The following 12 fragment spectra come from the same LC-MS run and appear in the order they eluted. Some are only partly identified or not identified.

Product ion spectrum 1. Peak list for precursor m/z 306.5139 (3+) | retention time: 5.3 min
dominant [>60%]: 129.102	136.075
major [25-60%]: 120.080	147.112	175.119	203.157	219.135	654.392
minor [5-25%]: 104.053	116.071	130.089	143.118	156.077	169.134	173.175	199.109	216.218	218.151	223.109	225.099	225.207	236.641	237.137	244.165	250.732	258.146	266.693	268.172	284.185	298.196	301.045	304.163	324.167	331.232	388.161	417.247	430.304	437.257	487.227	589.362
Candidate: VYSHVIAK via the M+1 peak [99%]
Interpreted peaks:
y1-H2O: 129.10
y1-NH3: 130.09
imm Y: 136.08
y1: 147.11
y2: 218.15
y5²⁺: 284.19
internal SHV: 324.17
y3: 331.23
internal YSH: 388.16
y4: 430.30
b4: 487.23
y6: 654.39

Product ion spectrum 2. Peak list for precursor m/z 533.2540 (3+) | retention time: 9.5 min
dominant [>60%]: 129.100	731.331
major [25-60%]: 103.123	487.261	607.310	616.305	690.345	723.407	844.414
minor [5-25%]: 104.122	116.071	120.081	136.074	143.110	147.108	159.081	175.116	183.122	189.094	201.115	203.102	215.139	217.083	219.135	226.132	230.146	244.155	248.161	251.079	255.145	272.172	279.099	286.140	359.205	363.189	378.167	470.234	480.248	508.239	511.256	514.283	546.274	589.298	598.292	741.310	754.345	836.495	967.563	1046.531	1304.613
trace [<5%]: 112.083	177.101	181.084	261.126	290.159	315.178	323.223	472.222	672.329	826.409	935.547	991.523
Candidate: TKYDVM[+15.9949]IDEQSPR [99%]
Mass error: -3.3 ppm
Interpreted peaks:
imm Y: 136.07
y1: 175.12
b2: 230.15
y2-NH3: 255.15
internal M[+15.9949]I: 261.13
y2: 272.17
internal YD: 279.10
y3: 359.21
internal YDV: 378.17
y4-NH3: 470.23
a4: 480.25
y4: 487.26
b4: 508.24
b5-H2O: 589.30
y5-H2O: 598.29
b5: 607.31
y5: 616.31
b6-CH4SO: 690.35
y6: 731.33
b6: 754.35
y7-H2O: 826.41
y7: 844.41
y11-CH4SO: 1304.61

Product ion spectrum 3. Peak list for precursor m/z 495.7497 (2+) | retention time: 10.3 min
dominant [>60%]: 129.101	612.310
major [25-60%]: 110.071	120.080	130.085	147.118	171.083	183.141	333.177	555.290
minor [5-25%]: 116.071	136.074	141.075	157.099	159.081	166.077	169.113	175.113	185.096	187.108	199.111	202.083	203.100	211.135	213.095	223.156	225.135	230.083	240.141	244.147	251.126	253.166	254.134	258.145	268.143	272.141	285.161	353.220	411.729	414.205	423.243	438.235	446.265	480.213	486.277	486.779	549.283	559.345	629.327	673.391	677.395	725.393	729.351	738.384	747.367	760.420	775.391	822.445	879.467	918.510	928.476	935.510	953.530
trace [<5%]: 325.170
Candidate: DNSNLLGEK via the M+1 peak [90%]
Interpreted peaks:
y1-H2O: 129.10
y1-NH3: 130.09
a2: 202.08
y2-H2O: 258.15
y3: 333.18
y4: 446.27
y5: 559.35
y6: 673.39
y7: 760.42

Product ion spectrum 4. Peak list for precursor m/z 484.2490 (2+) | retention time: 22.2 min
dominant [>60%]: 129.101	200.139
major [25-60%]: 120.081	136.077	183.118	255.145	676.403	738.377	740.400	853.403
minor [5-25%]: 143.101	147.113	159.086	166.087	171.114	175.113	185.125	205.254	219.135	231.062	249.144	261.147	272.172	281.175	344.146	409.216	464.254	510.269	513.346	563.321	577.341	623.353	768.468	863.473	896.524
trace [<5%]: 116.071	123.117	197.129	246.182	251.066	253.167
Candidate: IDDITFSR via the M+1 peak [99%]
Interpreted peaks:
imm F: 120.08
b3: 344.15
y3: 409.22
y4: 510.27
y5: 623.35
y6: 738.38
y7: 853.40

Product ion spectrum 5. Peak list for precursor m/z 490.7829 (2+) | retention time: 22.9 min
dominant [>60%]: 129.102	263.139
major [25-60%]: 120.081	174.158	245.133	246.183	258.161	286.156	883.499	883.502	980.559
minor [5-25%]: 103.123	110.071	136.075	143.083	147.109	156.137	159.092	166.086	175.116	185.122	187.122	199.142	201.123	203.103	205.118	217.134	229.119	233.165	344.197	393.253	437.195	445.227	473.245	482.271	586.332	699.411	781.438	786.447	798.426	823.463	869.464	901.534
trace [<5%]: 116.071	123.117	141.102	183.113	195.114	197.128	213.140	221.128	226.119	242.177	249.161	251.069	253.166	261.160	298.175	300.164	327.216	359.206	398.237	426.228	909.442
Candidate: PPSLLNPSR [90%]
Mass error: +6.3 ppm
Interpreted peaks:
y1: 175.12
b2: 195.11
y3: 359.21
y4: 473.25
p-NH3²⁺: 482.27
y5: 586.33
y6: 699.41
y7: 786.45
y8: 883.50
p: 980.56

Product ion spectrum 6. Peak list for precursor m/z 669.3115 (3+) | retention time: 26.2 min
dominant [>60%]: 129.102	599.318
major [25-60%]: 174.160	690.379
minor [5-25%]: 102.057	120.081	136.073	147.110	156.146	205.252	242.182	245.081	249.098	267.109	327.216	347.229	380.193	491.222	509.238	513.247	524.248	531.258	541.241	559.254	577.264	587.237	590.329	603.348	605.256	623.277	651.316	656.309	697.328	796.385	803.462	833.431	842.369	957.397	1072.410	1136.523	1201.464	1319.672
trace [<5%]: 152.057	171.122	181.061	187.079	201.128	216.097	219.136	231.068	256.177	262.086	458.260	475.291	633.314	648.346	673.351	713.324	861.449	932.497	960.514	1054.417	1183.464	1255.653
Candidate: EHIEFGEDDEISQQSLK via the M+2 peak [99%]
Interpreted peaks:
a1: 102.06
imm F: 120.08
y1-H2O: 129.10
y1: 147.11
b2-H2O: 249.10
b2: 267.11
y3: 347.23
b3: 380.19
y4-NH3: 458.26
y4: 475.29
b4-H2O: 491.22
b4: 509.24
y5: 603.35
b5: 656.31
y6-NH3: 673.35
y6: 690.38
b6: 713.32
y7: 803.46
b7: 842.37
y8: 932.50
b8: 957.40
b9-H2O: 1054.42
b9: 1072.41
b10-H2O: 1183.46
b10: 1201.46

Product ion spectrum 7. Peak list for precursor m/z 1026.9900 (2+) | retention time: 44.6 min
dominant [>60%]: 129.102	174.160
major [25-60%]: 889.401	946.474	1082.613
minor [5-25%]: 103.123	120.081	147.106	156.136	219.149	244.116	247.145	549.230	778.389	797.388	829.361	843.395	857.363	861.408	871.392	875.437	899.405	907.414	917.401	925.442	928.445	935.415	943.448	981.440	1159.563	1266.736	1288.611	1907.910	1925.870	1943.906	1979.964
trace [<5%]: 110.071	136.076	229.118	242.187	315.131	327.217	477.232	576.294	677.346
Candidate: VFVESSNESFFTTVDSQK via the M+2 peak [90%]
Interpreted peaks:
imm F: 120.08
y1-H2O: 129.10
a2: 219.15
b2: 247.15
y4: 477.23
y5: 576.29
y6: 677.35
y7: 778.39
y10: 1159.56
y11: 1288.61

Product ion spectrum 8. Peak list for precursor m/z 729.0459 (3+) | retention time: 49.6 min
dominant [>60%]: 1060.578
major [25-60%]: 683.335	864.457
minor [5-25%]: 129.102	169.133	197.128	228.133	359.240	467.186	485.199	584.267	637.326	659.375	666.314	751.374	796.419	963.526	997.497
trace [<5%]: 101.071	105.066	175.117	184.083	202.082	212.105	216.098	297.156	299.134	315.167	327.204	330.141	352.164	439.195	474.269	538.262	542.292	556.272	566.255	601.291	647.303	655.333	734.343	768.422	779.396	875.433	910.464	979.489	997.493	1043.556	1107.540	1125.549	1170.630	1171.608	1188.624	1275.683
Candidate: PNSADVVLNSQPVLNYDALR [99%]
Mass error: -0.7 ppm
Interpreted peaks:
imm Q: 101.07
internal PV-CO: 169.13
y1: 175.12
internal PV: 197.13
internal NS: 202.08
b2: 212.11
internal SQ: 216.10
internal LN: 228.13
internal LNS-H2O: 297.16
b3: 299.13
internal LNS: 315.17
internal VLN: 327.20
internal NSQ: 330.14
b4-H2O: 352.16
y3: 359.24
b5-H2O: 467.19
y4: 474.27
b5: 485.20
a6: 556.27
b6-H2O: 566.26
b6: 584.27
y5: 637.33
b7-NH3: 666.31
b7: 683.34
y6-NH3: 734.34
y6: 751.37
a8: 768.42
b8-NH3: 779.40
b8: 796.42
y7: 864.46
b9: 910.46
y8: 963.53
b10-H2O: 979.49
b10: 997.49
y9-NH3: 1043.56
y9: 1060.58
b11-H2O: 1107.54
b11: 1125.55
y10-H2O: 1170.63
y10-NH3: 1171.61

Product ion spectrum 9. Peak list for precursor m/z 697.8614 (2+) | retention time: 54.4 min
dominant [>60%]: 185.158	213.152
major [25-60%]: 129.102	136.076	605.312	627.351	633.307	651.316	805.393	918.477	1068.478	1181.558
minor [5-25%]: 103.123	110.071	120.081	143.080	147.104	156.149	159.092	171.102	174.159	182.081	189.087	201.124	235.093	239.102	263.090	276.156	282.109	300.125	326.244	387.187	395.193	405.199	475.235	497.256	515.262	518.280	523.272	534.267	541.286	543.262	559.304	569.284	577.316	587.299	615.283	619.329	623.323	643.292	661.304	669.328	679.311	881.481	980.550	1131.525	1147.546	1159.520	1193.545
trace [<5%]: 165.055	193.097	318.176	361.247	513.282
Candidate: KM[+15.9949]QAAEISLEEK via the M+2 peak [75%]; or another sequence or form [25%]
Interpreted peaks:
y1-H2O: 129.10
y2: 276.16
y3-H2O: 387.19
y3: 405.20
b4: 475.24
y4: 518.28
y5-H2O: 587.30
y5: 605.31
b11-NH3²⁺: 615.28
y8: 918.48

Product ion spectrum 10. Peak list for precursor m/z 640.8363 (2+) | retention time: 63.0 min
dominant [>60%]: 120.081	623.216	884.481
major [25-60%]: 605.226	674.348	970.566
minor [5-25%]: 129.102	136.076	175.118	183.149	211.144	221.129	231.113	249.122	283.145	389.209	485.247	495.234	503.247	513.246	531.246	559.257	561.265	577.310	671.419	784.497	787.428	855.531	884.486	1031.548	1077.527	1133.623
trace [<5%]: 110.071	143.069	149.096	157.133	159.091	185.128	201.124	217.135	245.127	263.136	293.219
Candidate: FTFPIIGDVDR via the M+1 peak [99%]
Interpreted peaks:
imm F: 120.08
y1: 175.12
a2: 221.13
b2-H2O: 231.11
b2: 249.12
y3: 389.21
y5: 561.27
y6: 674.35
y7: 787.43
y8: 884.49
y9: 1031.55

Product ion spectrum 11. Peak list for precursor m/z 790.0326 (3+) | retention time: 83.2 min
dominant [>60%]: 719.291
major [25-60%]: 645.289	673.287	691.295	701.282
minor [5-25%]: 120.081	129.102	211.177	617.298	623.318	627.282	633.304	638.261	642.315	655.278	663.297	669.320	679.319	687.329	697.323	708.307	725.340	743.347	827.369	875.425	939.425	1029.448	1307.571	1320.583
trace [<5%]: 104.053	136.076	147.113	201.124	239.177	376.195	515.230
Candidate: DHDLFAQMAVDAITTVM[+15.9949]DSNR via the M+2 peak [80%]; or another sequence or form [20%]
Interpreted peaks:
imm M: 104.05
imm F: 120.08
y3: 376.20
b9²⁺: 515.23
y5: 638.26
y12²⁺: 669.32
b7: 827.37
y8-CH4SO: 875.43
y8: 939.43
b9: 1029.45

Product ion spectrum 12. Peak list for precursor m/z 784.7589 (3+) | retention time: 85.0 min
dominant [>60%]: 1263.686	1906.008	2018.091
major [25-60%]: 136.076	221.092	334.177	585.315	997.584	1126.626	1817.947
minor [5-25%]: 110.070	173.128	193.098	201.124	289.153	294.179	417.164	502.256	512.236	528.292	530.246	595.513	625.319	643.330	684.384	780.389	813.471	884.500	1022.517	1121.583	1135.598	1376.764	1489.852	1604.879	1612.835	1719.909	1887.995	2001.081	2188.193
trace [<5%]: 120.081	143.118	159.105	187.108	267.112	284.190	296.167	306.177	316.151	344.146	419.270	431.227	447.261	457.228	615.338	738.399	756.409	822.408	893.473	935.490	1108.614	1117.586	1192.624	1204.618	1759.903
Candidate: YGILSVDDLIHEIVTVGPHFK [99%]
Mass error: +1.0 ppm
Interpreted peaks:
imm H: 110.07
imm F: 120.08
imm Y: 136.08
internal LS-CO: 173.13
internal SV: 187.11
a2: 193.10
internal LS: 201.12
b2: 221.09
y2: 294.18
b3: 334.18
internal DDL: 344.15
internal SVDD: 417.16
b4: 447.26
internal DDLI: 457.23
y4: 528.29
y5: 585.32
y6: 684.38
y8: 884.50
y9: 997.58
y10-H2O: 1108.61
y10: 1126.63
y11: 1263.69
y12: 1376.76
y13: 1489.85
y14: 1604.88
y15: 1719.91
y17-H2O: 1888.00
y17: 1906.01
y18-H2O: 2001.08

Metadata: Digestion was done with trypsin.